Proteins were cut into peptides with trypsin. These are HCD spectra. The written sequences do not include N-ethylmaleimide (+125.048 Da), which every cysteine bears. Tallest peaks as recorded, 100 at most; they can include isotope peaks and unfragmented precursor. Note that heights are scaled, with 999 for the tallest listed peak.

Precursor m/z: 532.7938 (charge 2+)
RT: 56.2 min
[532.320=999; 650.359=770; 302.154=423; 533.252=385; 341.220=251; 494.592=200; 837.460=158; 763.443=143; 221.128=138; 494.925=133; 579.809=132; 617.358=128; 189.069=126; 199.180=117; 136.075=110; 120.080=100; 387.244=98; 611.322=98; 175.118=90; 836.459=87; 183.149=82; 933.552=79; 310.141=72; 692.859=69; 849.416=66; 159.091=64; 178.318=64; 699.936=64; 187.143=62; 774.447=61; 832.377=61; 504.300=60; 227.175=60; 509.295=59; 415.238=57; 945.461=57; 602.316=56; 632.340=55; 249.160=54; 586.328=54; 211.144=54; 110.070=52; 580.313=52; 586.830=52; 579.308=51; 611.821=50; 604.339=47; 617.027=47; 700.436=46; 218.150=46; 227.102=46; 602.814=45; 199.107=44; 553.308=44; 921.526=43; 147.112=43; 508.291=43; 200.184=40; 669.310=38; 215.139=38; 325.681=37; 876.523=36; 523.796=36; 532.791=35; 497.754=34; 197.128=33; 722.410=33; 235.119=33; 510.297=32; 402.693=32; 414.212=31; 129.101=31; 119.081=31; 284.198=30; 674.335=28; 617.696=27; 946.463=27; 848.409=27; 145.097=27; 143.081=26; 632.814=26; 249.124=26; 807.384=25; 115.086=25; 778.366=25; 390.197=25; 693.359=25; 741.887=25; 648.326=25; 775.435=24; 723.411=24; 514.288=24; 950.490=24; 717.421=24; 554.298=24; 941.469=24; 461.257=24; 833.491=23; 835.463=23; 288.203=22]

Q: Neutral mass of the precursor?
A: 1063.573 Da, from (m/z − 1.00728) × 2.

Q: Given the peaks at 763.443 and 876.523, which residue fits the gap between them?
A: The gap is 113.080, which matches leucine or isoleucine (L/I), residue mass 113.084.

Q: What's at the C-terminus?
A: Lysine, symbol K.

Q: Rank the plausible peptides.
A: {"MGLLPPDPPK": "very strong, 99%"}

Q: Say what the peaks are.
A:
147.11 → y1
341.22 → y3
553.31 → y5
650.36 → y6
325.68 → y6++
763.44 → y7
876.52 → y8
933.55 → y9
189.07 → b2
302.15 → b3
415.24 → b4
129.10 → y1-H2O
632.34 → y6-H2O
387.24 → a4
523.80 → precursor-H2O++
284.20 → internal-GLL
310.14 → internal-PPD